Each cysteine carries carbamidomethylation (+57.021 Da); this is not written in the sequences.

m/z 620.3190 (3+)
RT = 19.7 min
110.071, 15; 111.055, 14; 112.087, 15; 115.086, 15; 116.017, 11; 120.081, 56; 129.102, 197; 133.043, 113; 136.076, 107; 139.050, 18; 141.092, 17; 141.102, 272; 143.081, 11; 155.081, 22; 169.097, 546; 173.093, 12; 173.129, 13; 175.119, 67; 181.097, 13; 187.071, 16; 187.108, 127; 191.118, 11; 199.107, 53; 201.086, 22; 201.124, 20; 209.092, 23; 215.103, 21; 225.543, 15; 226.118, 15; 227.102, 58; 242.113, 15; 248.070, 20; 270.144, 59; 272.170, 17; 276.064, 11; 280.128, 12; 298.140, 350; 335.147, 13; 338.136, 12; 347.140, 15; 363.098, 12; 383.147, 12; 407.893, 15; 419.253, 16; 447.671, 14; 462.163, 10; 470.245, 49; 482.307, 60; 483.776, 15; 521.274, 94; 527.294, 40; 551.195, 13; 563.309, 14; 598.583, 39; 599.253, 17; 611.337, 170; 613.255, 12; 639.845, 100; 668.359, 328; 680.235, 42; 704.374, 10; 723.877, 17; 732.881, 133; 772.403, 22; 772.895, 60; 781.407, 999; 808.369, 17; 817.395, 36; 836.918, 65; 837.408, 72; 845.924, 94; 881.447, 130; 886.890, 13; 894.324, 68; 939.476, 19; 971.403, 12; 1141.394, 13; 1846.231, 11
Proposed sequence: PAEPEGGPASEGAARPLPR (secure)
Theoretical neutral mass: 1857.9333 Da
Share of listed intensity explained: 75%
Bond coverage: 13 of 18
Order not shown by the fragments: P8-A9, G12-R15, P16-L17
Marked peaks:
ion	m/z
Imm-R-NH3	112.087
internal-AA-CO	115.086
a2	141.102
internal-AA	143.081
internal-GP	155.081
b2	169.097
internal-AE-CO	173.093
y1	175.119
internal-EG	187.071
internal-EP-CO	199.107
internal-AE	201.086
internal-EP-H2O	209.092
internal-GPA	226.118
internal-EP	227.102
a3	270.144
y2	272.170
b3-H2O	280.128
b3	298.140
y8++	419.253
y4	482.307
y9++	483.776
y16+++	521.274
y10++	527.294
y12++	611.337
y13++	639.845
y14++	668.359
y15-H2O++	723.877
y15++	732.881
y16-H2O++	772.403
y16-NH3++	772.895
y16++	781.407
y17-H2O++	836.918
y17-NH3++	837.408
y17++	845.924
y18++	881.447

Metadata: Sample source (organism): Homo sapiens. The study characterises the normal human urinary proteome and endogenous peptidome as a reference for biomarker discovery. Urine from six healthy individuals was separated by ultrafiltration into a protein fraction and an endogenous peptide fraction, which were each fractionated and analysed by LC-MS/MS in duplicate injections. Conditions of this sample: material: urine; clinical group: healthy; extract: protein fraction (ultrafiltration retentate, digested); fraction: fraction 6; method: LC-MS/MS, Q Exactive. Note that fragmentation was by HCD.